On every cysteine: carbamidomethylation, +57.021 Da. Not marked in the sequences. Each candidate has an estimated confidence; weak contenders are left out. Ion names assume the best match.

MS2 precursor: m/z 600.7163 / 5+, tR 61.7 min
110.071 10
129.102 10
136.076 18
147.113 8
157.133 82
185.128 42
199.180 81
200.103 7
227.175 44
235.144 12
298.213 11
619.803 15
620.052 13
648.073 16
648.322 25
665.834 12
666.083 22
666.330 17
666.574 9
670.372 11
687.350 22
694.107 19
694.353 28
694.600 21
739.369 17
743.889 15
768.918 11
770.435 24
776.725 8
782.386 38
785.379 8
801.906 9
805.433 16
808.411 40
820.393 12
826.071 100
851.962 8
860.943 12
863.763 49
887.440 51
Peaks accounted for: 147.11 = y1; 808.41 = y6; 860.94 = y14^2; 739.37 = y18^3; 782.39 = y19^3; 826.07 = y20^3; 863.76 = y21^3; 887.44 = y22^3; 227.18 = b2; 129.10 = y1-H2O; 199.18 = a2; 157.13 = LA-CO internal; 185.13 = LA internal; 298.21 = LLA internal; 110.07 = immonium H; 136.08 = immonium Y
First choice: LLLAIMESRHDSENAERILYNMRPK (0.90)
Molecular formula: C129H215N39O39S2
Theoretical neutral mass: 2998.5481 Da
Matched intensity: 63%
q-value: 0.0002
Order not fixed by the main ion series: S8-D11, S12-L19, Y20-P24

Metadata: The study covers Homo sapiens and Mus musculus. Experimental condition: strain: C57BL/6; material: cerebellum; genotype: wild type; extract: whole tissue lysate (8 M urea); method: Orbitrap Exploris 480. The protease here was trypsin. The fragmentation method was HCD.